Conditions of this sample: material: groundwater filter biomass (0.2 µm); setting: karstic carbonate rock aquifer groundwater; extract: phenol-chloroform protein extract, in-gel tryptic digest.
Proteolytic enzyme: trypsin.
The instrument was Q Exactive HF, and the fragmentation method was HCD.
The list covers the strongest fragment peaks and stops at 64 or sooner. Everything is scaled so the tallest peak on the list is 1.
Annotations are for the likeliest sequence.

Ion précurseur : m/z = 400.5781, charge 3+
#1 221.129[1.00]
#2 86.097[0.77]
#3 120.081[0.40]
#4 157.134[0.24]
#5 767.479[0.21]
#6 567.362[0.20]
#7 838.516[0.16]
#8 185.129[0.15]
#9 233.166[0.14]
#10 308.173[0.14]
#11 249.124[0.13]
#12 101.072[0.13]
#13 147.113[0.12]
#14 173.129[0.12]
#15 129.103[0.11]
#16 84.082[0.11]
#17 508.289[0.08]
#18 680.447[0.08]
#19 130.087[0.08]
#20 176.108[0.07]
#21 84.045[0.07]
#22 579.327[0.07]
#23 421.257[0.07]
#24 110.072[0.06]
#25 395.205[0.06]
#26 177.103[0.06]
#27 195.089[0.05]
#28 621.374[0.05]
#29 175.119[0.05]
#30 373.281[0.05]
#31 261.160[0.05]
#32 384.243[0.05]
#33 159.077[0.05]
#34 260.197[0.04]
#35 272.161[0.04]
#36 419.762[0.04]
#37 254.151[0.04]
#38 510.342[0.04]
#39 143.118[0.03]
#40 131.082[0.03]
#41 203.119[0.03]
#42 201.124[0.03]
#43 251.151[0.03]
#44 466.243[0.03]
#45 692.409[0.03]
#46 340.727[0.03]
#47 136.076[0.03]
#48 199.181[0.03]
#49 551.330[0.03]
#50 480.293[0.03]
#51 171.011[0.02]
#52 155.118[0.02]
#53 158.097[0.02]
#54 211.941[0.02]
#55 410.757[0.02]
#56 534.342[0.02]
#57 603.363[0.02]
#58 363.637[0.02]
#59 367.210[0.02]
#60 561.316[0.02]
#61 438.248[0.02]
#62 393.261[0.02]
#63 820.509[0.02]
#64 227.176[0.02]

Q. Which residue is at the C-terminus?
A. K, that is, lysine.

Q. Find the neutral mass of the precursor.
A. From (m/z − 1.00728) × 3 we get 1198.712 Da.

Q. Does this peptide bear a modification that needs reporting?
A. The answer is no.

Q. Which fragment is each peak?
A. y1 147.113 | y2 260.197 | y3 373.281 | y4 510.342 | y5 567.362 | y6 680.447 | y6^2 340.727 | y7 767.479 | y7^2 384.243 | y8 838.516 | y8^2 419.762 | b2 249.124 | y1-H2O 129.103 | y1-NH3 130.087 | y8-H2O 820.509 | y8-H2O^2 410.757 | a2 221.129 | internal AS-CO 131.082 | internal LA-CO 157.134 | internal AS 159.077 | internal SI-CO 173.129 | internal LA 185.129 | internal GH 195.089 | internal LL-CO 199.181 | internal SI 201.124 | internal LL 227.176 | internal FL-CO 233.166 | internal HL 251.151 | internal LAS-H2O 254.151 | internal FL 261.160 | internal LAS 272.161 | internal IGH 308.173 | internal SIGH 395.205 | internal IGHL 421.257 | imm K-NH3 84.082 | imm L/I 86.097 | imm H 110.072 | imm F 120.081

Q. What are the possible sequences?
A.
1. TFLASIGHLLK	high, 99%